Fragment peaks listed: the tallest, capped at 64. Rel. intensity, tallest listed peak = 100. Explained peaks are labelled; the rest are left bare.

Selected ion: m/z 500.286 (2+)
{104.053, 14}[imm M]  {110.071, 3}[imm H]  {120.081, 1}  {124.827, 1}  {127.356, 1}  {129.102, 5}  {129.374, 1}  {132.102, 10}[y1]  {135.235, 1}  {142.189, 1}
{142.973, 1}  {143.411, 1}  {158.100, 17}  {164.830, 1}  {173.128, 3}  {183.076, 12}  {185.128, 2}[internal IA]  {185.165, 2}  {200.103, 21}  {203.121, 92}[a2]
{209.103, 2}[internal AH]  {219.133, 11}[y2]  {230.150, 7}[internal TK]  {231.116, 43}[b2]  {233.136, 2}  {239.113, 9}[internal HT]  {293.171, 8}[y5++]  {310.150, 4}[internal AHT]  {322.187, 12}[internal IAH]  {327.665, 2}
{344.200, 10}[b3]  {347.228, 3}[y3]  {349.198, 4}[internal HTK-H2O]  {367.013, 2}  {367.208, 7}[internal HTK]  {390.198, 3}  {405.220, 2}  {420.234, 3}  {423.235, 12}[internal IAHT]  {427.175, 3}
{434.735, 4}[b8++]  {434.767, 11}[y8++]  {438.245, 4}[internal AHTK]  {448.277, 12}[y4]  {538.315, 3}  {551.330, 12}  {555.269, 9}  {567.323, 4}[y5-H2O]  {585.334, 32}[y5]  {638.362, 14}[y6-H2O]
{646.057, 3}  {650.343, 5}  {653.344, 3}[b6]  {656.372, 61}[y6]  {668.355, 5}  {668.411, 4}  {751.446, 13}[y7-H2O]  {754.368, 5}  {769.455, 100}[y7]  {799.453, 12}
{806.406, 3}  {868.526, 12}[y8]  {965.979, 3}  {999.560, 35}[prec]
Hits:
  MVIAHTKSL, probability 99%
PTMs: none
Chemical formula: C44H78N12O12S
Intensity explained: 78%
Bonds covered: 8 of 8
Protein: Beta-glucuronidase (GUSB, P08236)
Observed mass: 998.557 Da
Order taken from the database: none

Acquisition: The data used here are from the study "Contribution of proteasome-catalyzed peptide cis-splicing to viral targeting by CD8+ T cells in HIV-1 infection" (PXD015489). Source organism: Homo sapiens. Conditions of this sample: strain: CD4.221 HLA-C*03:03 transfectant; material: B cell line cells; treatment: HIV-1 NL4-3 infection; extract: HLA class I-bound peptides (W6/32 immunoprecipitation). Digestion enzyme: none used. What were the spectra measured on? Orbitrap Fusion Lumos.